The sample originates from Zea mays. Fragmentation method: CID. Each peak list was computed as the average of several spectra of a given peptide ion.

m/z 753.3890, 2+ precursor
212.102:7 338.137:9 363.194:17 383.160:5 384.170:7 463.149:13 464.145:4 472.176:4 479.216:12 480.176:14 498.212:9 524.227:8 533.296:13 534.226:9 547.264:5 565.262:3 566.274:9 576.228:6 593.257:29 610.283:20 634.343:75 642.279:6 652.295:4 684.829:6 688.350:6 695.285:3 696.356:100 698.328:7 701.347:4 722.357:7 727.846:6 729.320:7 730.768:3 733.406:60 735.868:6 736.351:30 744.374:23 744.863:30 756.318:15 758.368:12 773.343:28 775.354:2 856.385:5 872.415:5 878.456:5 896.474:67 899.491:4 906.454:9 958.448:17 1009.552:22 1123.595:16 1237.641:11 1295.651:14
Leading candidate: NPGNNLYVTGLSTR
Confidence: 99%
Explained intensity: 69%
Residues whose order the peaks leave open: G10-L11, S12-R14
Identified fragments: 363.194 y3 +STR | 533.296 y5 +GL | 634.343 y6 +T | 733.406 y7 +V | 896.474 y8 +Y | 1009.552 y9 +L | 1123.595 y10 +N | 1237.641 y11 +N | 696.356 y13++ +PG | 212.102 b2 +NP | 383.160 b4 +GN | 610.283 b6 +NL | 773.343 b7 +Y | 872.415 b8 +V | 878.456 y8-H2O | 480.176 b5-NH3 | 593.257 b6-NH3 | 756.318 b7-NH3 | 744.374 precursor-H2O++ | 744.863 precursor-NH3++